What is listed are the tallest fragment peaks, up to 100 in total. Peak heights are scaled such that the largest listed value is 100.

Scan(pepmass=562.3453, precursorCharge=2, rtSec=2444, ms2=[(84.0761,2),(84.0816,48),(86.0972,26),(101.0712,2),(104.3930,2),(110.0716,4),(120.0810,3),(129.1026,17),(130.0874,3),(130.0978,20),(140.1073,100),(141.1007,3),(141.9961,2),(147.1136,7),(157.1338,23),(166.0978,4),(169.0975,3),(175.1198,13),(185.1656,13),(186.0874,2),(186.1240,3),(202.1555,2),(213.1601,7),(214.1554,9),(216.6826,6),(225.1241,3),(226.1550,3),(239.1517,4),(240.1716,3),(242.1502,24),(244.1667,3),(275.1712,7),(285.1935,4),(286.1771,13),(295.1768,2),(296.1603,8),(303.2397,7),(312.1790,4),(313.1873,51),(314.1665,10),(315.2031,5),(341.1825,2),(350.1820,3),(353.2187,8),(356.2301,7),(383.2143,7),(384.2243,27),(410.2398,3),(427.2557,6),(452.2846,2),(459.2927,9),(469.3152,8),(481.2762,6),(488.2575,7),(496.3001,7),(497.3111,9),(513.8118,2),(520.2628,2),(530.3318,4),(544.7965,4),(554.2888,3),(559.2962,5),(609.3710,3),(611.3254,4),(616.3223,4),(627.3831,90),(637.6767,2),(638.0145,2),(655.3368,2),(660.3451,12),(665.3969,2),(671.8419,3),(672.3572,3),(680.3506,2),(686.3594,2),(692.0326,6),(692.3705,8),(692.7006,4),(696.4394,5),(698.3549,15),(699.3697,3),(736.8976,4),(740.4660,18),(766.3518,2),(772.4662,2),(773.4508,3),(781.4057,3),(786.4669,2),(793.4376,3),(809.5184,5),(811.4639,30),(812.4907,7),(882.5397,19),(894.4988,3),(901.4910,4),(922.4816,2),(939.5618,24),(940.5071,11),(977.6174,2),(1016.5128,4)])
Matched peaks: 147.1136 is y1, 275.1712 is y3, 459.2927 is y4, 530.3318 is y5, 627.3831 is y6, 740.4660 is y7, 882.5397 is y9, 939.5618 is y10, 242.1502 is b2, 313.1873 is b3, 384.2243 is b4, 497.3111 is b5, 665.3969 is b7, 129.1026 is y1-H2O, 130.0874 is y1-NH3, 225.1241 is b2-NH3, 295.1768 is b3-H2O, 296.1603 is b3-NH3, 157.1338 is a1, 214.1554 is a2, 285.1935 is a3, 356.2301 is a4, 469.3152 is a5, 353.2187 is PAK(prop) internal, 410.2398 is PAK(prop)G internal, 481.2762 is PAK(prop)GA internal, 84.0816 is imm K-NH3, 86.0972 is imm L/I
Hits: {"K(prop)GAAIPAK(prop)GAK": "strong, 90%"}
Modifications: propionylation on K1 and propionylation on K8 | Bond coverage: 9 of 10 | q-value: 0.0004 | Species: Homo sapiens | Measured neutral mass: 1122.676 Da | Order not shown by the fragments: G9-A10

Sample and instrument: This one is from Homo sapiens. Sample conditions: strain: U2OS; material: cells (histone gel bands from total extract). Digestion was done with trypsin. The instrument was Q Exactive HF, and the fragmentation method was HCD.